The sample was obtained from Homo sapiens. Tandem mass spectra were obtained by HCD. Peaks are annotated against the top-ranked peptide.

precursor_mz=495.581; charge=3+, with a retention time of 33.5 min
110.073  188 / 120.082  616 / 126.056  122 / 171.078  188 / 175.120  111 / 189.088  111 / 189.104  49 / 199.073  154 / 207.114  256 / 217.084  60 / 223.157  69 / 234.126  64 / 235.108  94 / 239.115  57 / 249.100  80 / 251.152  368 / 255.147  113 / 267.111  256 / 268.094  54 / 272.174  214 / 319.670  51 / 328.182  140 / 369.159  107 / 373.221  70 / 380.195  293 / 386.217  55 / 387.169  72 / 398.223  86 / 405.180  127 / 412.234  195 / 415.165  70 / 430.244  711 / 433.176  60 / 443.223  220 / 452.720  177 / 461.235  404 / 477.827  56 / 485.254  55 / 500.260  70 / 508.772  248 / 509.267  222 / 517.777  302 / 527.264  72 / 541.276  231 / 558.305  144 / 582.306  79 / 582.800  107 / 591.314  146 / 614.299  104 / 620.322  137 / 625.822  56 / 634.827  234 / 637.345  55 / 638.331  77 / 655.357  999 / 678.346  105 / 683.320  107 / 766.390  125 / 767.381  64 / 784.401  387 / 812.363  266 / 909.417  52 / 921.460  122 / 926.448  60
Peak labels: {"y1": 175.120, "y2": 272.174, "y3": 373.221, "y4": 430.244, "y5": 558.305, "y6": 655.357, "y6^2": 328.182, "y7": 784.401, "y8": 921.460, "y8^2": 461.235, "y9^2": 517.777, "y10^2": 591.314, "y11^2": 634.827, "y12^2": 678.346, "b2": 217.084, "y2-17": 255.147, "y4-18": 412.234, "y4-17^2": 207.114, "y5-17": 541.276, "y6-18": 637.345, "y6-17": 638.331, "y6-17^2": 319.670, "y7-18": 766.390, "y7-17": 767.381, "y8-17^2": 452.720, "y9-18^2": 508.772, "y9-17^2": 509.267, "y10-18^2": 582.306, "y10-17^2": 582.800, "y11-18^2": 625.822, "b2-18": 199.073, "b4-18": 433.176, "b6-18": 683.320, "b7-18": 812.363, "b8-18": 909.417, "a2": 189.088, "internal LH-28": 223.157, "internal SF": 235.108, "internal HE-28": 239.115, "internal HE-18": 249.100, "internal LH": 251.152, "internal HE": 267.111, "internal LHE": 380.195, "internal FLH": 398.223, "internal SFLH": 485.254, "internal FLHE": 527.264, "Imm-H": 110.073, "Imm-F": 120.082}
Putative IDs:
1. ESSFLHEPQGTPR	near certain, 99%
Elemental formula: C64H97N19O22
Monoisotopic mass: 1483.7056 Da
Matched intensity: 86%
Backbone bonds with an ion: 12 of 12
Protein: Protein phosphatase Slingshot homolog 1 (SSH1, Q8WYL5)
Position in protein: 1011-1023
Measured neutral mass: 1483.721 Da
Order taken from the database: none